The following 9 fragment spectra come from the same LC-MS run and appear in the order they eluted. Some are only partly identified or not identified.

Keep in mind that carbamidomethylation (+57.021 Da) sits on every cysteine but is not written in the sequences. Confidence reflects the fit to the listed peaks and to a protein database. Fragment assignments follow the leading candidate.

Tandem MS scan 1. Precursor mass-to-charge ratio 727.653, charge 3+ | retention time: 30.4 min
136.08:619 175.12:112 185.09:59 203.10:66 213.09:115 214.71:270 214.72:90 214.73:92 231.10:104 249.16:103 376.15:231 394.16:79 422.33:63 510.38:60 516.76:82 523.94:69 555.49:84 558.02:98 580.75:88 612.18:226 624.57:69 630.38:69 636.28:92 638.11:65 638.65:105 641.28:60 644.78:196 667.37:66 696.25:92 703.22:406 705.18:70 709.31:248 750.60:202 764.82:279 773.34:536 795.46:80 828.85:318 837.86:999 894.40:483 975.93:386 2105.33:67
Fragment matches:
Imm-Y: 136.08
y1: 175.12
a2: 203.10
b2-18: 213.09
b2: 231.10
b3-18: 376.15
b3: 394.16
y10^2: 580.75
y11^2: 644.78
y12^2: 709.31
y13-17^2: 764.82
y13^2: 773.34
y14-18^2: 828.85
y14^2: 837.86
y15^2: 894.40
y16^2: 975.93
Rank 1: ETYIEQEQGENANDRNDR, high, 90%
Elemental formula: C86H133N29O38
Matched intensity: 64%
Protein match: Exosome complex exonuclease RRP44 (Dis3, Q9CSH3)

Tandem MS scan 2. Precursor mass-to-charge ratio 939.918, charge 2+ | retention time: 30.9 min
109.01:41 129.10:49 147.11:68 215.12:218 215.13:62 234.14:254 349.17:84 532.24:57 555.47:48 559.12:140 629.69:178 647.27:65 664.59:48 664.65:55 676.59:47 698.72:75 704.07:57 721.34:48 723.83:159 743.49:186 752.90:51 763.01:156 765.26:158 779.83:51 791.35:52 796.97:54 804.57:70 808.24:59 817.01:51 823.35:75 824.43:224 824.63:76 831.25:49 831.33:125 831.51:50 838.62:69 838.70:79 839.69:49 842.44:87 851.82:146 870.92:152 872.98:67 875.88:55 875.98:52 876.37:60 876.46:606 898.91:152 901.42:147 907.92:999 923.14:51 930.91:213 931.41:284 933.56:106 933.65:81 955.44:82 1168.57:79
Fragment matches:
y1-18: 129.10
y1: 147.11
y2: 234.14
y3: 349.17
b5-64: 532.24
b6-64: 647.27
y7: 721.34
y13^2: 723.83
b15^2: 823.35
precursor-64^2: 907.92
precursor-18^2: 930.91
precursor-17^2: 931.41
y9: 955.44
y11: 1168.57
Rank 1: LGM(+15.99)DYDGRPHSGLDDSK, high, 90%
Elemental formula: C77H119N23O30S
Matched intensity: 37%
Protein match: 3'-5' exoribonuclease 1 (Eri1, Q7TMF2)

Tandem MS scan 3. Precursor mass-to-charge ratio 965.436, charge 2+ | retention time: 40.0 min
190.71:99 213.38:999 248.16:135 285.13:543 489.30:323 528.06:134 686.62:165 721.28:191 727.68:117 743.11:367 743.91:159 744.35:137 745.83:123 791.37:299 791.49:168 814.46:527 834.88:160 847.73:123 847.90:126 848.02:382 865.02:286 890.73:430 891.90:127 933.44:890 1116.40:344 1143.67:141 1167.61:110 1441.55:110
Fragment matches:
y2: 248.16
b2: 285.13
y4: 489.30
b12^2: 721.28
y7: 814.46
y15^2: 891.90
precursor-64^2: 933.44
b9: 1116.40
y10: 1167.61
b12: 1441.55
Rank 1: FHM(+15.99)DSETHDPIDLQTK, high, 90%
Elemental formula: C82H124N22O30S
Matched intensity: 43%
Protein match: Exosome complex exonuclease RRP44 (Dis3, Q9CSH3)

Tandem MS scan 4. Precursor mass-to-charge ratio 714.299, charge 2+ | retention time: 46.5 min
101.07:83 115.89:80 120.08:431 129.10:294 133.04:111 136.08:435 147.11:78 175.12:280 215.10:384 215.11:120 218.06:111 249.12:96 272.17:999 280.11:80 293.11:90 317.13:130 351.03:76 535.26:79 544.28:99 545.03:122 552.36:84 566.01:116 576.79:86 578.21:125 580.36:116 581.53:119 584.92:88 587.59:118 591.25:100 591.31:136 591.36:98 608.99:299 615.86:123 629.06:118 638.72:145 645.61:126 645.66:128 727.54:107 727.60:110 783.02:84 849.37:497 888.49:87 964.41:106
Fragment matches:
Imm-F: 120.08
a2: 129.10
Imm-C(cam): 133.04
Imm-Y: 136.08
y1: 175.12
internal GC: 218.06
y2: 272.17
b3: 317.13
internal PYSDD: 578.21
y7: 849.37
y8: 964.41
Rank 1: VGCFDPYSDDPR, high, 90%
Elemental formula: C61H86N16O22S
Matched intensity: 48%
Protein match: Lethal(2) giant larvae protein homolog 1 (Llgl1, Q80Y17)

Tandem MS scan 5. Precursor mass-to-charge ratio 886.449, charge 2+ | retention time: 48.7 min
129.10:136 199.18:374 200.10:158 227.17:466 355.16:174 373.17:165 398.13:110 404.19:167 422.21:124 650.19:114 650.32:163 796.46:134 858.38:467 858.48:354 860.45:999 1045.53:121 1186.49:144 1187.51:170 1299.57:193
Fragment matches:
y1-18: 129.10
a2: 199.18
internal AQ: 200.10
b2: 227.17
y3-18: 404.19
y3: 422.21
y5: 650.32
y7-64: 796.46
y7: 860.45
y9: 1045.53
Rank 1: ILAQDGEGQPIDIQM(+15.99)K, high, 90%
Elemental formula: C75H126N20O27S
Matched intensity: 60%
Protein match: Filamin-B (Flnb, Q80X90)

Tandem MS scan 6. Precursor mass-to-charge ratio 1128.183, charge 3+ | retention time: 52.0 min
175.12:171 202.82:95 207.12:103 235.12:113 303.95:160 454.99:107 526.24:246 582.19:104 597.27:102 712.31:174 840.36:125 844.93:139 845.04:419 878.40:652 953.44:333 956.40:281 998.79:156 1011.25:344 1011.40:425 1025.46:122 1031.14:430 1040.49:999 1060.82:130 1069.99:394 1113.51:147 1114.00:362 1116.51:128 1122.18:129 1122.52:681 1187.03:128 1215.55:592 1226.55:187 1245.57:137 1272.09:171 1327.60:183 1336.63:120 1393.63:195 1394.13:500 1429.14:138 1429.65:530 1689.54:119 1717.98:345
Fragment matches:
y1: 175.12
internal PH-28: 207.12
internal PH: 235.12
b5: 526.24
b6: 597.27
b7: 712.31
b8: 840.36
y15^2: 878.40
b9: 953.44
y28^3: 1031.14
y19^2: 1069.99
y20^2: 1113.51
y20^2 13C: 1114.00
precursor-18^3: 1122.18
precursor-17^3: 1122.52
y21^2: 1187.03
y22^2: 1215.55
y10: 1226.55
y23^2: 1272.09
y11: 1327.60
y25^2: 1393.63
y25^2 13C: 1394.13
y26^2: 1429.14
Rank 1: FGSPHADQLGFSPSAQPHGHTFNQSSSSQWR, high, 90%
Elemental formula: C148H208N46O47
Matched intensity: 56%
Protein match: RNA-binding protein 7 (Rbm7, Q9CQT2)

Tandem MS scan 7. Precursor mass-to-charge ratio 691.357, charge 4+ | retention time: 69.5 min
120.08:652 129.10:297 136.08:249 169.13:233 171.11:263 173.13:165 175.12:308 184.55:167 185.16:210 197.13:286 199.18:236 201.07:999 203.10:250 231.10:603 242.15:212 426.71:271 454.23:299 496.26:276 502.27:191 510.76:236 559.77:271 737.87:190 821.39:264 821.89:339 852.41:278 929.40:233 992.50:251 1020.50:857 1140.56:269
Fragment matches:
y1: 175.12
a2: 199.18
y7^2: 426.71
internal PVEGA: 454.23
y4: 496.26
y9^2: 510.76
y7: 852.41
y9: 1020.50
Rank 1: ILGGQLM(+15.99)SVSSSLPVEGAPAPQMPHSR, low, 60%

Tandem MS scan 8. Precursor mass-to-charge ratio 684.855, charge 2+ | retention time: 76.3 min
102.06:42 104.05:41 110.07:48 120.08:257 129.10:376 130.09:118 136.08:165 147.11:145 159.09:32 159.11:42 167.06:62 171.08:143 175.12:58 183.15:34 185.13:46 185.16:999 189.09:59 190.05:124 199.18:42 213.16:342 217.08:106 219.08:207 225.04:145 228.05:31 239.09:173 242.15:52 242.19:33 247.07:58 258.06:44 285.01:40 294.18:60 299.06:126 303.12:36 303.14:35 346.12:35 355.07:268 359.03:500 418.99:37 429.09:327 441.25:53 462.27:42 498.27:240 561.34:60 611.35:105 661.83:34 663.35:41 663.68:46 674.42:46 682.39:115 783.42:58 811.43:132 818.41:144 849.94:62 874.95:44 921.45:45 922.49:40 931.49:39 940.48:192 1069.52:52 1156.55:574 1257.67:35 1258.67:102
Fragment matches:
Imm-E: 102.06
Imm-F: 120.08
y1-18: 129.10
y1-17: 130.09
y1: 147.11
internal AL: 185.13
a2: 185.16
internal SE-28: 189.09
b2: 213.16
internal SE: 217.08
internal ALG: 242.15
y2: 294.18
internal SEE: 346.12
y3: 441.25
y4: 498.27
y5: 611.35
y6: 682.39
y7: 811.43
y8: 940.48
y9: 1069.52
y10: 1156.55
Rank 1: LVSEEEALGFFK, very high, 99%
Elemental formula: C64H97N13O20
Matched intensity: 53%
Protein match: Pseudouridylate synthase PUS7L (Pus7l, Q8CE46)

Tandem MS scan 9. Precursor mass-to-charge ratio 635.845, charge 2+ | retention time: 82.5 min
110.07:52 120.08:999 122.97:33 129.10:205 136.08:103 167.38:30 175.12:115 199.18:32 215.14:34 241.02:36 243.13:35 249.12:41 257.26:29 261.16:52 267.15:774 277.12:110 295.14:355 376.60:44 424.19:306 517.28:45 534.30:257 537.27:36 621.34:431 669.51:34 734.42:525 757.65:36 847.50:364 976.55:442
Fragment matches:
Imm-F: 120.08
Imm-Y: 136.08
y1: 175.12
internal EI-28: 215.14
internal EI: 243.13
internal FE-28: 249.12
a2: 267.15
internal FE: 277.12
b2: 295.14
b3: 424.19
y4-17: 517.28
y4: 534.30
b4: 537.27
y5: 621.34
y6: 734.42
y7: 847.50
y8: 976.55
Rank 1: FFEILSPVYR, very high, 99%
Elemental formula: C63H91N13O15
Matched intensity: 90%
Protein match: Focal adhesion kinase 1 (Ptk2, P34152)

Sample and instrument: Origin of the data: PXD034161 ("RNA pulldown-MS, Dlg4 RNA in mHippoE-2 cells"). Species sampled: Mus musculus. The digesting enzyme was trypsin. Mass spectrometer: Q Exactive HF.